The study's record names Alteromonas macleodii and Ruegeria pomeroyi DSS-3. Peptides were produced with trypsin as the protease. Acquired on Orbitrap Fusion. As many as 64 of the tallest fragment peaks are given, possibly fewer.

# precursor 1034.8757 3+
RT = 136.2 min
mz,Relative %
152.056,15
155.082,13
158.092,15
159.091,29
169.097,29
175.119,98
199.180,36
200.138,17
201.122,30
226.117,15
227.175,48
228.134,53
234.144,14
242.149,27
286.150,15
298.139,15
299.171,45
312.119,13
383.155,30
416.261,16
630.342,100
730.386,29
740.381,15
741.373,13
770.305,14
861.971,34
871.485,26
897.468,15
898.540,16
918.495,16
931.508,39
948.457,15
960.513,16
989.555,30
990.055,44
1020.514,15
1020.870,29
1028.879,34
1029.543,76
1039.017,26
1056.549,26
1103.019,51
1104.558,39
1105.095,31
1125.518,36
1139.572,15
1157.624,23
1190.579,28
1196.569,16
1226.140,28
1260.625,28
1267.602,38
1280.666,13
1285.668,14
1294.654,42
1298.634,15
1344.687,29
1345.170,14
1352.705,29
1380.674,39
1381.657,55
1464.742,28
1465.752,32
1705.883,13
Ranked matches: {"[-17.0265]-QAEALRNETEAALPALREEEAIAGAVLQR": 0.90}
Modifications: cyclisation to pyroglutamate on the N-terminus
Formula: C132H220N40O46
Theoretical neutral mass: 3101.6105 Da
Intensity explained: 39%
Backbone bonds with an ion: 12 of 28
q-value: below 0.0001
Source protein: Chromosome partition protein Smc (smc, Q5LNH7)
Protein positions: 267-295
Residues whose order the peaks leave open: Q1-E3, L5-R6, N7-E10, P14-R17, A21-A25, L27-Q28
Peak identities: 175.119: y1, 416.261: y3, 898.540: y9, 1285.668: y12, 861.971: y16++, 989.555: y19++, 1226.140: y23++, 312.119: b3, 383.155: b4, 1125.518: b10, 1196.569: b11, 1267.602: b12, 1380.674: b13, 1294.654: b25++, 1464.742: b28++, 158.092: y1-NH3, 286.150: y2-NH3, 155.082: a2, 1028.879: p-H2O+++, 228.134: int. GAV, 242.149: int. IAG, 299.171: int. AGAV, 990.055: y19++ 13C